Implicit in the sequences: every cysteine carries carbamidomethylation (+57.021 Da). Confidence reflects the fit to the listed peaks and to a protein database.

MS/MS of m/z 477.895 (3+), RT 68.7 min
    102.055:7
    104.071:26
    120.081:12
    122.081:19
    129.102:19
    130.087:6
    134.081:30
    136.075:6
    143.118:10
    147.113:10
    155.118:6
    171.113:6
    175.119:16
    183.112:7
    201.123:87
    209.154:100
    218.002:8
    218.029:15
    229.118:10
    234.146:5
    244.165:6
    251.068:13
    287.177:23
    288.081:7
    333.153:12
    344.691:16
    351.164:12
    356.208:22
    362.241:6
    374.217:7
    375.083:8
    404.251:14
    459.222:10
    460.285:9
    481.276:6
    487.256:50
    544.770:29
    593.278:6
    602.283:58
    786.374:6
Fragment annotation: 175.119 = y1+ | 287.177 = y4++ | 344.691 = y5++ | 487.256 = y8++ | 544.770 = y9++ | 602.283 = y10++ | 229.118 = b2+ | 786.374 = y6-NH3+ | 593.278 = y10-H2O++ | 201.123 = a2+ | 143.118 = int(GI-CO) | 171.113 = int(GI) | 288.081 = int(DDG) | 102.055 = imm. E
Candidate sequences:
- N(deam)LDDGIDDERLR, 98%
Mods: deamidation on N1; Theoretical neutral mass: 1430.6638 Da; Explained intensity: 46%; Bond coverage: 6 of 11; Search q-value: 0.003; Neutral mass: 1430.663 Da; Order not shown by the fragments: N1-L2, G5-D7, E9-L11

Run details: The biological source of the sample is Homo sapiens. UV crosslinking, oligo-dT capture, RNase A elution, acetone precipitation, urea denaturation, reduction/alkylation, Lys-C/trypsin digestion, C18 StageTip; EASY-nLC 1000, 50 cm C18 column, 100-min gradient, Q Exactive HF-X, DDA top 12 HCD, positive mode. The protease used was trypsin. Dissociation method: HCD.